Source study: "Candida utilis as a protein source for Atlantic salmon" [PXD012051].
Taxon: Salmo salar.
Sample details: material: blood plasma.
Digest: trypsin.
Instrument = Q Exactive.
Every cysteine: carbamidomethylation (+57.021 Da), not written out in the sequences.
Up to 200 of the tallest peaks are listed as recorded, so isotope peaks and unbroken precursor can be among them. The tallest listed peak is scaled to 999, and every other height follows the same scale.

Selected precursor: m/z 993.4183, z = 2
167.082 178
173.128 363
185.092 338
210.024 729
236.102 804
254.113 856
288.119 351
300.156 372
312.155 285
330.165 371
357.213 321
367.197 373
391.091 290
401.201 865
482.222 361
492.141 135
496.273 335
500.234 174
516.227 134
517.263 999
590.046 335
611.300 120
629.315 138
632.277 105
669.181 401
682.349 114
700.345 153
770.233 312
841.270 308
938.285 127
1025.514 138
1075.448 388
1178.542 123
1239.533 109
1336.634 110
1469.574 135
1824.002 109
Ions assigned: 288.119 is TDA internal, 300.156 is DAI internal, 312.155 is b3-H2O, 330.165 is b3, 391.091 is CDD internal, 401.201 is b4, 492.141 is TCDD internal, 496.273 is b5-H2O, 500.234 is y5-NH3, 517.263 is y5, 611.300 is b6-H2O, 629.315 is b6, 632.277 is y6, 682.349 is b7-H2O, 700.345 is b7, 1469.574 is b13
First choice: LTDAIDATCDDYDPSSIN
Estimated confidence: 90%
PTMs: only the fixed ones | Error: +0.6 ppm | Intensity explained: 42% | Precursor neutral mass: 1984.822 Da | Cleavage: one end was not made by the enzyme